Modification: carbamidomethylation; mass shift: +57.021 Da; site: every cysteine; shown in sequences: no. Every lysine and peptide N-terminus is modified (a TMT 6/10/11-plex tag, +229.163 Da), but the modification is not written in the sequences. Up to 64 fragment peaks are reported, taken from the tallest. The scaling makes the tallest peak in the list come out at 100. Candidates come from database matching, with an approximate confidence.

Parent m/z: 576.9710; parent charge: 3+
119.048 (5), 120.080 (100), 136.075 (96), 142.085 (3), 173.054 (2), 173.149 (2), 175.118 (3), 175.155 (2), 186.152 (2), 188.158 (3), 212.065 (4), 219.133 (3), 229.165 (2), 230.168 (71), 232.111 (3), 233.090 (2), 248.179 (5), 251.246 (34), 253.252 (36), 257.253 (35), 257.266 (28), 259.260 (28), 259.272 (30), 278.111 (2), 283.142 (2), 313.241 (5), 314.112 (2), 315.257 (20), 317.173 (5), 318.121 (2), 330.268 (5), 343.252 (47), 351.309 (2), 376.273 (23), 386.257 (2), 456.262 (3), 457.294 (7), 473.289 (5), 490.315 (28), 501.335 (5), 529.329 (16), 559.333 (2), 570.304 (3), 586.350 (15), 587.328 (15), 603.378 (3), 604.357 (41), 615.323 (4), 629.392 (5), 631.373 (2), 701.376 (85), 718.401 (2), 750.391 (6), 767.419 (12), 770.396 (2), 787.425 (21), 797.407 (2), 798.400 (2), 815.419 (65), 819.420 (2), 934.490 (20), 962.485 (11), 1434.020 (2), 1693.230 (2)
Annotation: y1 +K at 376.273 | y2 +N at 490.315 | y3 +N at 604.357 | y4 +Y at 767.419 | b1 +L at 343.252 | b2 +W at 529.329 | b3 +G at 586.350 | b4 +D at 701.376 | b5 +N at 815.419 | b6 +F at 962.485 | y2-NH3 at 473.289 | y3-NH3 at 587.328 | y4-NH3 at 750.391 | b5-H2O at 797.407 | a1 at 315.257 | a2 at 501.335 | a5 at 787.425 | a6 at 934.490 | int GD at 173.054 | int YN at 278.111 | immonium F at 120.080 | immonium Y at 136.075 | tag ion at 230.168
Proposed peptide: LWGDNFYNNK - 99%
Mass error: -7.2 ppm
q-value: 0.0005
Protein: Elongation factor 2 (MGAL_10B026869, A0A8B6EYD8)
Species: Mytilus galloprovincialis
Observed mass: 1727.891 Da

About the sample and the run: Sampled organism(s): Mytilus galloprovincialis. Recorded for this sample: material: oocytes; multiplexed conditions: seawater control, DMSO 1.5 M, ethylene glycol 1.5 M, each cryoprotectant with flash freezing or monitored slow freezing; fraction: 7. Enzymatic digestion was performed using trypsin. The instrument used was LTQ Orbitrap Elite.